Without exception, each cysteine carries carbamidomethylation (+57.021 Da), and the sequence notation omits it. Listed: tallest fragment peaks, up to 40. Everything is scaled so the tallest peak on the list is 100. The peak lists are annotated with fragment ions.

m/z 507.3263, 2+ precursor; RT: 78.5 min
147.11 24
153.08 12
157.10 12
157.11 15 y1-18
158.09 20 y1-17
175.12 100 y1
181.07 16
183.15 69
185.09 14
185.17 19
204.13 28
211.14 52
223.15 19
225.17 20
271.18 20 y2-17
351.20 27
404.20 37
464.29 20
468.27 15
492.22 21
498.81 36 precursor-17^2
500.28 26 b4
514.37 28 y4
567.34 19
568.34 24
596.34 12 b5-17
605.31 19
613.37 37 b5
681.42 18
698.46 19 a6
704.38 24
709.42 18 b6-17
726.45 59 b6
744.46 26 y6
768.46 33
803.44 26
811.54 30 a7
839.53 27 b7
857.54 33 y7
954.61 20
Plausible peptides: {"RLTELLLR": "99%"}
PTMs: none
Monoisotopic mass: 1012.6393 Da
Precursor error: -1.2 ppm
Explained intensity: 46%
Source protein: NADPH:adrenodoxin oxidoreductase, mitochondrial (FDXR, P22570)
Residues: 275-282
Organism: Homo sapiens
Residues the ladder does not order: T3-E4

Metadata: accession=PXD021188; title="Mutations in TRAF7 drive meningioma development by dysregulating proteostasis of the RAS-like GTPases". Organism of origin: Homo sapiens. Conditions of this sample: material: primary meningeal cells; extract: tryptic digest, total proteome. Digestion was done with trypsin. What were the spectra measured on? Q Exactive HF.